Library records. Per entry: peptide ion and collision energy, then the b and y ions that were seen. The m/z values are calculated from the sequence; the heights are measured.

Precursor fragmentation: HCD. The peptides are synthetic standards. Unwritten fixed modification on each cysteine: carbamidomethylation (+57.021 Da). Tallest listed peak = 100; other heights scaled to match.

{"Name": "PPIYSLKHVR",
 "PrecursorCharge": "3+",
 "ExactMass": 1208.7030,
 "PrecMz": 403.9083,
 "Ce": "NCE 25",
 "ms2": [[175.119, 11, "y1"], [195.113, 2, "b2"], [206.127, 19, "y3++"], [270.174, 4, "y4++"], [274.187, 9, "y2"], [308.197, 3, "b3"], [370.232, 3, "y6++"], [400.239, 1, "b7++"], [411.246, 32, "y3"], [451.764, 23, "y7++"], [468.769, 1, "b8++"], [471.260, 3, "b4"], [508.306, 16, "y8++"], [518.303, 1, "b9++"], [539.341, 11, "y4"], [556.832, 100, "y9++"], [558.292, 6, "b5"], [652.425, 3, "y5"], [671.376, 4, "b6"], [739.457, 8, "y6"], [799.471, 3, "b7"], [902.521, 21, "y7"], [1015.605, 2, "y8"]]}

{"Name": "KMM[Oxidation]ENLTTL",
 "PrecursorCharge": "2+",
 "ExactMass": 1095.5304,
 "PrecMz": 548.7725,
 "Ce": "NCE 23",
 "ms2": [[132.102, 19, "y1"], [233.150, 100, "y2"], [325.635, 1, "b5++"], [334.197, 12, "y3"], [382.177, 6, "b6++"], [407.178, 2, "b3"], [432.701, 17, "b7++"], [447.281, 2, "y4"], [483.225, 5, "b8++"], [536.221, 5, "b4"], [650.264, 14, "b5"], [690.367, 1, "y6"], [763.348, 45, "b6"], [837.402, 1, "y7"], [864.395, 95, "b7"], [965.443, 31, "b8"]]}

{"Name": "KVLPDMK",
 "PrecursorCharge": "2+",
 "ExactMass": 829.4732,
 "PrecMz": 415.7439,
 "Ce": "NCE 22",
 "ms2": [[147.113, 10, "y1"], [228.171, 5, "b2"], [278.153, 100, "y2"], [341.255, 10, "b3"], [393.180, 1, "y3"], [490.233, 25, "y4"], [553.334, 70, "b5"], [603.317, 41, "y5"], [684.375, 6, "b6"], [702.385, 41, "y6"]]}

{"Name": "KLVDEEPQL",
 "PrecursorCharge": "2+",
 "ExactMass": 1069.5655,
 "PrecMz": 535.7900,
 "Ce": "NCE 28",
 "ms2": [[132.102, 17, "y1"], [242.186, 2, "b2"], [260.160, 4, "y2"], [341.255, 12, "b3"], [357.213, 28, "y3"], [357.687, 1, "b6++"], [406.213, 3, "b7++"], [456.282, 6, "b4"], [470.243, 2, "b8++"], [486.256, 2, "y4"], [585.324, 11, "b5"], [615.298, 2, "y5"], [714.367, 100, "b6"], [730.325, 1, "y6"], [811.420, 11, "b7"], [939.478, 30, "b8"]]}

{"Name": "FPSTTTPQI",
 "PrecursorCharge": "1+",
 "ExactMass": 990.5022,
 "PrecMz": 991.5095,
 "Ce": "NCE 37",
 "ms2": [[245.128, 61, "b2"], [260.160, 30, "y2"], [332.160, 30, "b3"], [357.213, 100, "y3"], [433.208, 15, "b4"], [458.261, 11, "y4"]]}

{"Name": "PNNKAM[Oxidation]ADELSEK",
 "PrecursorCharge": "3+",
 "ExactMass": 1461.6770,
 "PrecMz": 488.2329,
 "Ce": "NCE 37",
 "ms2": [[147.113, 90, "y1"], [212.103, 44, "b2"], [276.155, 29, "y2"], [326.146, 13, "b3"], [363.187, 100, "y3"], [429.692, 22, "b8++"], [476.271, 53, "y4"], [494.214, 26, "b9++"], [525.278, 7, "b5"], [569.276, 17, "y10++"], [626.298, 18, "y11++"], [683.319, 5, "y12++"], [720.341, 41, "y6"], [791.378, 51, "y7"], [938.414, 30, "y8"], [987.420, 14, "b9"], [1009.451, 35, "y9"]]}

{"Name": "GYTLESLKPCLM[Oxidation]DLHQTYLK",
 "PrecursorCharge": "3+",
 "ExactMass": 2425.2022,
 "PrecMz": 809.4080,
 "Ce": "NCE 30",
 "ms2": [[147.113, 33, "y1"], [221.092, 68, "b2"], [260.197, 19, "y2"], [322.140, 100, "b3"], [395.216, 6, "y6++"], [423.260, 9, "y3"], [435.224, 9, "b4"], [451.758, 14, "y7++"], [524.308, 13, "y4"], [564.266, 5, "b5"], [639.332, 6, "y10++"], [651.298, 6, "b6"], [652.366, 14, "y5"], [705.344, 4, "b12++"], [719.347, 4, "y11++"], [767.873, 64, "y12++"], [789.425, 25, "y6"], [831.921, 32, "y13++"], [888.463, 15, "y14++"], [902.509, 17, "y7"], [931.979, 42, "y15++"], [996.500, 47, "y16++"], [1002.482, 10, "b17++"], [1017.536, 14, "y8"], [1053.042, 24, "y17++"], [1103.566, 18, "y18++"], [1164.572, 5, "y9"], [1534.739, 37, "y12"]]}

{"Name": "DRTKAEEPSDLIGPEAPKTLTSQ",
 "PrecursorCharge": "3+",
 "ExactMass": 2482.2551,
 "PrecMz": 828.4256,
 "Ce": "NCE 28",
 "ms2": [[147.076, 93, "y1"], [234.108, 32, "y2"], [335.156, 10, "y3"], [507.746, 10, "b9++"], [536.288, 33, "y10++"], [564.798, 11, "y11++"], [565.260, 57, "b10++"], [621.802, 100, "b11++"], [678.344, 51, "b12++"], [701.358, 11, "b6"], [706.854, 19, "b13++"], [755.381, 16, "b14++"], [774.436, 51, "y7"], [819.902, 33, "b15++"], [830.400, 27, "b7"], [845.473, 16, "y8"], [855.421, 19, "b16++"], [956.481, 7, "y18++"], [1071.568, 37, "y10"], [1128.589, 74, "y11"], [1169.100, 10, "b22++"], [1241.674, 9, "y12"], [1242.596, 23, "b11"], [1355.680, 10, "b12"], [1412.702, 9, "b13"]]}